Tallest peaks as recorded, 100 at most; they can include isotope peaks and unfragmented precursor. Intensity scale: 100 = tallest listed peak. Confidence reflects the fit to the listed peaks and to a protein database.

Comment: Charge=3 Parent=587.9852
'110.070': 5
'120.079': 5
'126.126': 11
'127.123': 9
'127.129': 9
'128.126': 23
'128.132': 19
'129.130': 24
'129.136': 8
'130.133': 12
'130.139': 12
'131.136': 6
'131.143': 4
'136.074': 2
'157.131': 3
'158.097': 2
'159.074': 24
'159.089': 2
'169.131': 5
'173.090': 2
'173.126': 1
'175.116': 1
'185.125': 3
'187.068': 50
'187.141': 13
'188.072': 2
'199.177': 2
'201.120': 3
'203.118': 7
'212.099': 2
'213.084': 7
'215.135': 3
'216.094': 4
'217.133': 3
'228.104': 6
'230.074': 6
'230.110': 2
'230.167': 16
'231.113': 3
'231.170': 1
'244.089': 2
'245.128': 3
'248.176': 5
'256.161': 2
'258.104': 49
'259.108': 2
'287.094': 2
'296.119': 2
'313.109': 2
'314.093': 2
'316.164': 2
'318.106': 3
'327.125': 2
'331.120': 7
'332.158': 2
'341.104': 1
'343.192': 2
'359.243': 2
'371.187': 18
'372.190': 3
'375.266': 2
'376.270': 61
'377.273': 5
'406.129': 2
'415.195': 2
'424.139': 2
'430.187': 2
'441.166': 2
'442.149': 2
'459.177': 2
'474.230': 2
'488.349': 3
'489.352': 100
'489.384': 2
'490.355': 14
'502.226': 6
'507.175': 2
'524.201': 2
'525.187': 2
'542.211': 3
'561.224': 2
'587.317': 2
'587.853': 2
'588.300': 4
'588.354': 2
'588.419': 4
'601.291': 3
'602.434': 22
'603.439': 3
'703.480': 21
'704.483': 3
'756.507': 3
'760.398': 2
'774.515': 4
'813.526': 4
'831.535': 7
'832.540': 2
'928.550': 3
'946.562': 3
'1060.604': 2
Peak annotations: 376.270 y1; 489.352 y2; 602.434 y3; 703.480 y4; 774.515 y5; 831.535 y6; 946.562 y7; 1060.604 y8; 187.068 b2; 258.104 b3; 371.187 b4; 502.226 b5; 601.291 b6; 359.243 y1-NH3; 756.507 y5-H2O; 813.526 y6-H2O; 928.550 y7-H2O; 159.074 a2; 230.110 a3; 343.192 a4; 474.230 a5; 157.131 int(AL-CO); 173.090 int(AT); 173.126 int(VT-CO); 185.125 int(AL); 187.141 int(TI-CO); 201.120 int(VT); 203.118 int(MV-CO); 215.135 int(TI); 216.094 int(TN); 217.133 int(LM-CO); 230.074 int(ND); 231.113 int(MV); 244.089 int(DGA); 245.128 int(LM); 256.161 int(AAL); 287.094 int(NDG); 313.109 int(TND-H2O); 316.164 int(ALM); 331.120 int(TND); 332.158 int(MVT); 430.187 int(VTND); 230.167 tag ion; 126.126 reporter ion; 127.123 reporter ion; 127.129 reporter ion; 128.126 reporter ion; 128.132 reporter ion; 129.130 reporter ion; 129.136 reporter ion; 130.133 reporter ion; 130.139 reporter ion; 131.136 reporter ion; 131.143 reporter ion; 188.072 b2 iso1; 231.170 tag ion iso1; 259.108 b3 iso1; 372.190 b4 iso1; 377.273 y1 iso1; 490.355 y2 iso1; 603.439 y3 iso1; 704.483 y4 iso1; 832.540 y6 iso1
Suggested sequence: DAALMVTNDGATILK[+229.1629] (0.99)
Modified residues: a TMT 6/10/11-plex tag on K15
Calculated mass: 1760.9545 Da
Precursor mass error: -11.8 ppm
Cleavages seen: 13 of 14
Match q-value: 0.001
Organism: Mus musculus
Order taken from the database: D1-A2

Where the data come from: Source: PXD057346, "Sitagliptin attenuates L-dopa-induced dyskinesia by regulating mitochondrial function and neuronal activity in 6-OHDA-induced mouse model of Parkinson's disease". Sample origin: Mus musculus. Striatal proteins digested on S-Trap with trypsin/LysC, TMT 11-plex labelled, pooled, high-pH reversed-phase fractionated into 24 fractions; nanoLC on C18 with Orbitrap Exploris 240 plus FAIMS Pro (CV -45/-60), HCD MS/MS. The sample: run type: fraction series; material: striatum; mixed conditions: vehicle + L-dopa and sitagliptin + L-dopa; fraction: fraction 11. Enzyme: trypsin. Peptides were fragmented with HCD and the spectra were recorded on Orbitrap Exploris 240.